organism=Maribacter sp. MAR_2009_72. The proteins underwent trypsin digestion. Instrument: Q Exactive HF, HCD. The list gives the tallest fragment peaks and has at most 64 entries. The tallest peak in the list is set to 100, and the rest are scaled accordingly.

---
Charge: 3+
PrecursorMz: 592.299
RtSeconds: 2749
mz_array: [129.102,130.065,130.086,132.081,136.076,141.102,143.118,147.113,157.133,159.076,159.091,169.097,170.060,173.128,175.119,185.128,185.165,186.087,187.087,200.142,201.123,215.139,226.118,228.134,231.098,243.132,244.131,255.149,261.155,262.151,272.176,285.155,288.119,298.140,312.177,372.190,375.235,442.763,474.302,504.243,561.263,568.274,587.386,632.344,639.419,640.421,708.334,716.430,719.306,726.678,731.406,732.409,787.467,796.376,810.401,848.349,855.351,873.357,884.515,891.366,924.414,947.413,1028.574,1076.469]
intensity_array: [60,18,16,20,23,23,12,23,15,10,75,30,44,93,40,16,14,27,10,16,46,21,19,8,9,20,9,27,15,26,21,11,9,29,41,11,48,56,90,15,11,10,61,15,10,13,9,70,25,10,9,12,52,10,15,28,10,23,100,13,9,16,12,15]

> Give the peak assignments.
175.119 -> y(1), 262.151 -> y(2), 375.235 -> y(3), 474.302 -> y(4), 587.386 -> y(5), 716.430 -> y(6), 787.467 -> y(7), 884.515 -> y(8), 442.763 -> y(8)++, 1028.574 -> y(10), 201.123 -> b(2), 891.366 -> b(10), 873.357 -> b(10)-H2O, 173.128 -> a(2), 141.102 -> internal-PA-CO, 159.076 -> internal-TG, 169.097 -> internal-PA, 215.139 -> internal-EI-CO, 243.132 -> internal-EI, 288.119 -> internal-TGE, 298.140 -> internal-PAE

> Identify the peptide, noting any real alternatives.
1) TVTGEGSDGSPAEIVISR	high